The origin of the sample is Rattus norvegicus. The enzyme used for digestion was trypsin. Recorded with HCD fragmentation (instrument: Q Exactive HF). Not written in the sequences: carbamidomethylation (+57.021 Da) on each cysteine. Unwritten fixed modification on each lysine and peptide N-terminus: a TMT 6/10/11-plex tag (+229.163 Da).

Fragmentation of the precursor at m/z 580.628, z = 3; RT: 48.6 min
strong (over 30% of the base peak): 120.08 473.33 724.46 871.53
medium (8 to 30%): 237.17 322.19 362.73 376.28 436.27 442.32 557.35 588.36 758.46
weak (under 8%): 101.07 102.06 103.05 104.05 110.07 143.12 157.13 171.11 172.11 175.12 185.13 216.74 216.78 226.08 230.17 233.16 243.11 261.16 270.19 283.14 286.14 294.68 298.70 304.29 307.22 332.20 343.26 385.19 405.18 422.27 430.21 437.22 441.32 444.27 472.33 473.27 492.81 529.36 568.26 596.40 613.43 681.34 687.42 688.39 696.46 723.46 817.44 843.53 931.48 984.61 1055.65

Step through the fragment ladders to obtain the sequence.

The precursor has m/z 580.628 and charge 3+, which gives a neutral mass of 1738.862 Da.

y series from the C-terminal end, starting value H2O + H+ (19.018):
y1 175.12: +156.10 = R
y2 322.19: +147.07 = F
y3 437.22: +115.03 = D
y4 568.26: +131.04 = M
y5 681.34: +113.08 = L/I
From the final y ion to the full peptide (MH+): 1058.53 = residues left unassigned

b fragments, read from the N-terminus, starting with one proton (1.007):
b2 444.27: +443.26 = a gap that could be D + V, after taking off the terminal +229.16
b3 557.35: +113.08 = L/I
b4 688.39: +131.04 = M
b5 817.44: +129.05 = E
b6 931.48: +114.04 = N

Given the precursor mass, the b ion at 931.48 and the y ion at 681.34 break bonds that are 128.06 apart: Q

From these steps alone: <443.26>LMENQLMDFR. L stands for leucine or isoleucine, which have the same mass.

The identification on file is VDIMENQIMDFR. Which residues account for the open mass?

[TMT6plex]-VD accounts for the 443.26 gap (calc. 443.258).
The whole peptide comes to 1738.859 Da, against 1738.862 measured.

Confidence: firm
Assigned peaks: y1+ 175.12 | y2+ 322.19 | y3+ 437.22 | y4+ 568.26 | y5+ 681.34 | b2+ 444.27 | b3+ 557.35 | b4+ 688.39 | b5+ 817.44 | b6+ 931.48 | a3+ 529.36 | immonium Q 101.07 | immonium E 102.06 | immonium M 104.05 | immonium F 120.08 | whole tag 230.17